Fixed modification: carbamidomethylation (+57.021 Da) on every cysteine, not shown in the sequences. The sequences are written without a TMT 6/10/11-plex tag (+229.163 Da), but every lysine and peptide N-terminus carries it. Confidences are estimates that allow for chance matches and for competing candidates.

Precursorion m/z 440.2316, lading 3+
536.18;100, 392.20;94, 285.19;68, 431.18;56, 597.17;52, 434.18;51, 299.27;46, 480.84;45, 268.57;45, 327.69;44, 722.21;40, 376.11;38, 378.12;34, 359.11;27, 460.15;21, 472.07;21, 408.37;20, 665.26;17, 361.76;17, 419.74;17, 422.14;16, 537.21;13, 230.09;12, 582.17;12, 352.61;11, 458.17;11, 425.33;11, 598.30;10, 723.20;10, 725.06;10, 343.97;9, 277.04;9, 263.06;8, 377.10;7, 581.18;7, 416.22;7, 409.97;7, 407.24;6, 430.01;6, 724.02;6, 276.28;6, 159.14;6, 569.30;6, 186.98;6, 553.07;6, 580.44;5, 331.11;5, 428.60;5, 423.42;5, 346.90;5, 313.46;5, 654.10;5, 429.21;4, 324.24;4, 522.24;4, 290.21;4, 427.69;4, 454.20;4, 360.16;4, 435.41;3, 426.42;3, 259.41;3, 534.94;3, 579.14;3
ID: ETHGECK
Confidence: secure, 99%
Modified residues: only the fixed ones
Error: -1.7 ppm
Intensity explained: 61%
Taxon: Mus musculus
Measured neutral mass: 1317.673 Da
Order taken from the database: none
Explained peaks:
ion	m/z
y2+	536.18
b5++	392.20
b3+	597.17
precursor-H2O+++	434.18
b3++	299.27
y6++	480.84
y2++	268.57
b4++	327.69
y4+	722.21
y1+	376.11
b1+	359.11
b2+	460.15
y3+	665.26
y4++	361.76
y2+ isotope	537.21
y4-H2O++	352.61
b3+ isotope	598.30
y4+ isotope	723.20
y1+ isotope	377.10
a3+	569.30
a1+	331.11
b1+ isotope	360.16

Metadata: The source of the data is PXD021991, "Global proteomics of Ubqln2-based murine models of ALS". Species in the dataset: Homo sapiens and Mus musculus. Experimental condition: material: hippocampus; tmt channels: Ubqln2 knockout and wild type littermates mixed; method: TMT10-plex SPS-MS3, Orbitrap Fusion; fraction: 7. The proteins had been digested by trypsin. Peptide fragmentation: CID. Fragment m/z values are accurate only to about 0.5.